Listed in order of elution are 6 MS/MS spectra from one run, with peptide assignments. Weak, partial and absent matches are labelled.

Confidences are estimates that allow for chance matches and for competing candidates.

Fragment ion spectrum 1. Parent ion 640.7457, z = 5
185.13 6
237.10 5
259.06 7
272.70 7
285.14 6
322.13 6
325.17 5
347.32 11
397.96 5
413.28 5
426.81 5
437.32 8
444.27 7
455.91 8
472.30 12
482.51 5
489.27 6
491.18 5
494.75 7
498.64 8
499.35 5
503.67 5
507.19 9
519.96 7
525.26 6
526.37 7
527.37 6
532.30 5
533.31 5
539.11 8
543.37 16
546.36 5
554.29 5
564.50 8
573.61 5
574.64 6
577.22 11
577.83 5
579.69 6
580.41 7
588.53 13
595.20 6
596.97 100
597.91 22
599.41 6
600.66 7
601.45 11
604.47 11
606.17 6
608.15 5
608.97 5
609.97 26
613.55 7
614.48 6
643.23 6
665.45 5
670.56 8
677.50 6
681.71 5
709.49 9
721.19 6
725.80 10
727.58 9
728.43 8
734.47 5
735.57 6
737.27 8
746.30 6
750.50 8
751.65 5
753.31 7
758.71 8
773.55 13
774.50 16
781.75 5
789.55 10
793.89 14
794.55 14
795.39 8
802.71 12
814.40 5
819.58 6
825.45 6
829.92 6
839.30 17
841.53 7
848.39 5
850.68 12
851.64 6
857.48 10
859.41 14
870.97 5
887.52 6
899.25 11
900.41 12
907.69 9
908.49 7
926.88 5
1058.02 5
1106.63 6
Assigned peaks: 347.32 y3; 444.27 a3; 472.30 b3; 543.37 b4; 596.97 b10++; 709.49 b6-H2O; 725.80 b20+++; 727.58 b6; 773.55 y7; 802.71 y15++; 859.41 y16++; 907.69 y17++
Peptide call: [+57.0215]-REEAPSLRPVPPPISGGGYRPRPVTETAR 55% / RE[+57.0215]EAPSLRPVPPPISGGGYRPRPVTETAR 5% / REE[+57.0215]APSLRPVPPPISGGGYRPRPVTETAR 5%
Same sequence; the site is what is uncertain.

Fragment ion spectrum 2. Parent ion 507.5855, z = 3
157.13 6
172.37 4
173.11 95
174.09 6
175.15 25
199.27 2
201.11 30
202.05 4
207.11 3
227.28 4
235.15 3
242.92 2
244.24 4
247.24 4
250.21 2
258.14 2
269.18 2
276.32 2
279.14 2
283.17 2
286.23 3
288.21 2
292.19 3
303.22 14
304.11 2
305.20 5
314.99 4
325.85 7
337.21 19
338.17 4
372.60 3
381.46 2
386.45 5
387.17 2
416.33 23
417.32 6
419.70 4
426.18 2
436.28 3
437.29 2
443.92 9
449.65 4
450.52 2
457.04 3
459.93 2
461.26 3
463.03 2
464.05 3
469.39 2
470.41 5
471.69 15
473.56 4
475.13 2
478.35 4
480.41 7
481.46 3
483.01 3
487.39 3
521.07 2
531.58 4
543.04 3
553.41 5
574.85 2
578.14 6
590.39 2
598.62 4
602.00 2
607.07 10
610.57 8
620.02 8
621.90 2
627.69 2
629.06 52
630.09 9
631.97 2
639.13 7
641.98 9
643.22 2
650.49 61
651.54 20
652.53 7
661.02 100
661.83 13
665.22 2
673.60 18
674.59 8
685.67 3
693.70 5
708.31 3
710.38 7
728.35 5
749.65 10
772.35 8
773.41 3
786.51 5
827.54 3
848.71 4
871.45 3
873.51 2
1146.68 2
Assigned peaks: 157.13 y1-H2O; 173.11 a2; 175.15 y1; 201.11 b2; 286.23 y2-NH3; 303.22 y2; 337.21 b6++; 416.33 y3; 417.32 y3 M+1; 469.39 y4-H2O; 487.39 y4; 574.85 y9++; 650.49 y5; 651.54 y5 M+1; 661.02 y11++; 710.38 y12++; 749.65 y6; 772.35 b7; 773.41 b7 M+1; 871.45 b8
Peptide call: TVTAM[+15.9949]DVVYALKR + a calcium ion in place of two protons (+37.947 Da) (site open) 90%

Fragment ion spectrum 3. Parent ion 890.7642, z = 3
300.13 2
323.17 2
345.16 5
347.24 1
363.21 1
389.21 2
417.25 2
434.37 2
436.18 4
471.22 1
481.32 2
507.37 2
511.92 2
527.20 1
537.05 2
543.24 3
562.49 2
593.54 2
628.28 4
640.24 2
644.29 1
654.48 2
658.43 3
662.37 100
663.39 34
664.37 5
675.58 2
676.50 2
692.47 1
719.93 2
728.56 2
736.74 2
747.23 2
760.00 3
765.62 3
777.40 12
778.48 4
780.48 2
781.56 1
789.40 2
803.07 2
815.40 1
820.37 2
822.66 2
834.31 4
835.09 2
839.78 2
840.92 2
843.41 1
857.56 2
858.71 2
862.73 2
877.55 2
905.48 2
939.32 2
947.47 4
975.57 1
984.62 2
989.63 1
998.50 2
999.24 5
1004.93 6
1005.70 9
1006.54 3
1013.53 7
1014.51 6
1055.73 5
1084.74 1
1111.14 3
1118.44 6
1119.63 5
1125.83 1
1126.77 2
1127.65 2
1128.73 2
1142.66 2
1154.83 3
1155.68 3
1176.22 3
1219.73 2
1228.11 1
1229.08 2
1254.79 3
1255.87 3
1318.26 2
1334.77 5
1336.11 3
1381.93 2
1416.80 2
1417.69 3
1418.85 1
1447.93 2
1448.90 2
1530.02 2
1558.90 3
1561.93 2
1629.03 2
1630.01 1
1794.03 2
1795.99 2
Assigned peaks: 345.16 b3-H2O; 436.18 y3; 658.43 b6-NH3; 662.37 y5; 663.39 y5 M+1; 765.62 y12++; 777.40 y6; 778.48 y6 M+1; 947.47 b16++; 998.50 y16++; 1004.93 b17++; 1013.53 y8; 1154.83 y19++; 1254.79 y10; 1255.87 y10 M+1; 1416.80 b12
Peptide call: [+57.0215]-GTFAQLSELHC[+57.0215]DKLHVDPENFR 70%

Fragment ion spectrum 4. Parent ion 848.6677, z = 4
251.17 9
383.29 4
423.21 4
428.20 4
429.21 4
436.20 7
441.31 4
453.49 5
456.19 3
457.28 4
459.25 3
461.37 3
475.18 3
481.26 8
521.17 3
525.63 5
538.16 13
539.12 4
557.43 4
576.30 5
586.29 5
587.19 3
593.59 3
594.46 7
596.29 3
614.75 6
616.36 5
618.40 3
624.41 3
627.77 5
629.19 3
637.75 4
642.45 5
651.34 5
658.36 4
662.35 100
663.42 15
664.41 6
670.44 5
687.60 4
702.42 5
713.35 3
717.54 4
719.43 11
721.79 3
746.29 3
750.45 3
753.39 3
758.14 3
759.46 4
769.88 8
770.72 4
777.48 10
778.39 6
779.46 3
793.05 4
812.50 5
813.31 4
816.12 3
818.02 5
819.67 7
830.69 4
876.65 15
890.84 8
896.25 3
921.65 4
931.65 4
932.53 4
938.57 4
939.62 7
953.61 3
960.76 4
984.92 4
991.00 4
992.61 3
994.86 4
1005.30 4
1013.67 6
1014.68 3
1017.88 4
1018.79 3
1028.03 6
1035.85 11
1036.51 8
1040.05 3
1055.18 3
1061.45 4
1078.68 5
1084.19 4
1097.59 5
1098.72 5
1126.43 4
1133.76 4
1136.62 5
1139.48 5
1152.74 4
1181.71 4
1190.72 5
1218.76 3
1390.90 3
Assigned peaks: 423.21 b3; 436.20 y3; 538.16 b4; 539.12 b4 M+1; 651.34 b5; 662.35 y5; 663.42 y5 M+1; 777.48 y6; 778.39 y6 M+1; 876.65 y7; 1013.67 y8; 1014.68 y8 M+1
Peptide call: [+57.0215]-HLDDLKGTFAQLSELHC[+57.0215]DKLHVDPENFR 25% / HLDDLK[+57.0215]GTFAQLSELHC[+57.0215]DKLHVDPENFR 10% / HLD[+57.0215]DLKGTFAQLSELHC[+57.0215]DKLHVDPENFR 10% / HLDDLKGTFAQLSELH[+57.0215]C[+57.0215]DKLHVDPENFR 10%
Same sequence; the site is what is uncertain.

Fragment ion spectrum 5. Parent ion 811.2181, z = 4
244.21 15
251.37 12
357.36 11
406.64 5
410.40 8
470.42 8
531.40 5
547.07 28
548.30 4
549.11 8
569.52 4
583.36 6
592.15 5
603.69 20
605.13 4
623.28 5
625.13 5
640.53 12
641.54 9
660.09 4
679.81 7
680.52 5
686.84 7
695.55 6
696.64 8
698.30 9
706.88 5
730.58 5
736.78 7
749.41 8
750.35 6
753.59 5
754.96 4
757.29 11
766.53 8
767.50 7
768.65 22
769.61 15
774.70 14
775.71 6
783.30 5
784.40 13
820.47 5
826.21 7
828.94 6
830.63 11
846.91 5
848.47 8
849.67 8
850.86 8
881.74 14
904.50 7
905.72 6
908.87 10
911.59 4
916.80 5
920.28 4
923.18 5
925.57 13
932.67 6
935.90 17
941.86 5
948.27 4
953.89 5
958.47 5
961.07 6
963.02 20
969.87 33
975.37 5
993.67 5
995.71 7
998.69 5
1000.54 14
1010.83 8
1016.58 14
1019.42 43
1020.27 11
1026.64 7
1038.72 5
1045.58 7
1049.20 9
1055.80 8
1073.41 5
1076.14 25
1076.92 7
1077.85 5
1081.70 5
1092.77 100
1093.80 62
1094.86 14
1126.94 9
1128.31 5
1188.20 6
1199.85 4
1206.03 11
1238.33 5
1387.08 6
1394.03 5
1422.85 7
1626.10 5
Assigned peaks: 244.21 y2; 357.36 y3; 470.42 y4; 547.07 y10++; 569.52 y5; 583.36 b5-H2O; 603.69 y11++; 640.53 y6; 698.30 b6-NH3; 768.65 y7; 881.74 y8; 916.80 y18++; 963.02 b27+++; 969.87 b18++; 995.71 y9; 1000.54 b28+++; 1019.42 b19++; 1092.77 y10; 1093.80 y10 M+1; 1206.03 y11; 1387.08 b26++
Peptide call: NDEELNKLLGK[+57.0215]VTIAQGGVLPNIQAVLLPK 25% / NDEELNK[+57.0215]LLGKVTIAQGGVLPNIQAVLLPK 20%
Same sequence; the site is what is uncertain.

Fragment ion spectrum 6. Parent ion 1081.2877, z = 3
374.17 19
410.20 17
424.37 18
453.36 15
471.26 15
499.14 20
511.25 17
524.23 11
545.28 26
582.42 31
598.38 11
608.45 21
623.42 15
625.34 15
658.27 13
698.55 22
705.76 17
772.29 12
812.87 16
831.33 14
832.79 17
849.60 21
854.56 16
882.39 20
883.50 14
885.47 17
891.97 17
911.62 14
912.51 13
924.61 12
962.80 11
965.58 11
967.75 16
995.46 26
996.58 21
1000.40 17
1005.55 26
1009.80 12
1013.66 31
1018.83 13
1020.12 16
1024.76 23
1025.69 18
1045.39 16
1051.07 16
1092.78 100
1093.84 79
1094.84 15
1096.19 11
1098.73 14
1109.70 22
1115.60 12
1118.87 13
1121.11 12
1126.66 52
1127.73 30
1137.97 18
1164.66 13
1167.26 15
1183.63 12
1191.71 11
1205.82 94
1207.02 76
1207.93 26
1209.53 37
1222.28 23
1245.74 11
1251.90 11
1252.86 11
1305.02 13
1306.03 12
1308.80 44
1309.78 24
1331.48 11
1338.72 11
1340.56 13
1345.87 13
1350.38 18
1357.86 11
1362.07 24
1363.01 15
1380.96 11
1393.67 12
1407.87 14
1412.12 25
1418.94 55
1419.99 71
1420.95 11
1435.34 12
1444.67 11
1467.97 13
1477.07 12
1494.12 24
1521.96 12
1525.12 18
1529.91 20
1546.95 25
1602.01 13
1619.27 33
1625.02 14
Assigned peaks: 453.36 y4-NH3; 545.28 b4; 658.27 b5; 772.29 b6; 1013.66 b8; 1092.78 y10; 1093.84 y10 M+1; 1126.66 b9; 1127.73 b9 M+1; 1183.63 b10; 1205.82 y11; 1207.02 y11 M+1; 1305.02 y12; 1306.03 y12 M+1; 1362.07 y13; 1363.01 y13 M+1; 1418.94 y14; 1546.95 y15; 1625.02 b14
Peptide call: [+57.0215]-NDEELNKLLGKVTIAQGGVLPNIQAVLLPK 60%

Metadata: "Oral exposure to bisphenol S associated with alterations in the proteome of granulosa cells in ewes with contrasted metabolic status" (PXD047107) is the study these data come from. The sample comes from Ovis aries. Conditions of this sample: strain: Ile-de-France; material: granulosa cells from preovulatory follicles; fraction: gel band 4. Protease: trypsin. MS used: LTQ Orbitrap Velos. Fragment masses are of low resolution, good to about 0.5 m/z.